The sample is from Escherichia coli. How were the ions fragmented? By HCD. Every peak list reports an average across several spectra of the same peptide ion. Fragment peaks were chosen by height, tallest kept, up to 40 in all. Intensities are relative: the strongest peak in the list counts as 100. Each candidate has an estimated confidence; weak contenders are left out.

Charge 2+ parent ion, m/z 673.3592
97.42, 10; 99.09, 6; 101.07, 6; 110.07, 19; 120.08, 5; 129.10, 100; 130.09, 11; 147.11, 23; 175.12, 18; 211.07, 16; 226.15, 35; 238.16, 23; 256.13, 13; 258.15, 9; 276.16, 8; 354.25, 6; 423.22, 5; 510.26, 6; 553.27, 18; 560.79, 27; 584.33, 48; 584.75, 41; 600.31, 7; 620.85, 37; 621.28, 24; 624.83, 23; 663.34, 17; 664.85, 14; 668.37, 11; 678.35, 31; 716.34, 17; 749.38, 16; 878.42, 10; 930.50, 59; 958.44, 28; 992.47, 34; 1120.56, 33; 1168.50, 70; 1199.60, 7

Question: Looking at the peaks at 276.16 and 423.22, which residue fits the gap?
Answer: The distance between the peaks is 147.06, which fits the residue mass of phenylalanine (F), 147.07.

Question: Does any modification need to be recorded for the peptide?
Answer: No, nothing to report.

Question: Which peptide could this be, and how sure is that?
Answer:
#1 PKKNEAPASFEK 99%

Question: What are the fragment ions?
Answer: [(120.08, "immonium F"), (129.10, "y1-H2O"), (130.09, "y1-NH3"), (147.11, "y1"), (226.15, "b2"), (256.13, "int PAS"), (258.15, "y2-H2O"), (276.16, "y2"), (354.25, "b3"), (423.22, "y3"), (510.26, "y4"), (560.79, "y10^2"), (600.31, "b11^2"), (624.83, "y11^2"), (664.85, "parent-NH3^2"), (668.37, "b6"), (678.35, "y6"), (749.38, "y7"), (878.42, "y8"), (992.47, "y9"), (1120.56, "y10"), (1199.60, "b11")]

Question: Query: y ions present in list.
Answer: y1, y2, y3, y4, y6, y7, y8, y9, y10 and y11.

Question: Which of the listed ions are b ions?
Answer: b2, b3, b6 and b11.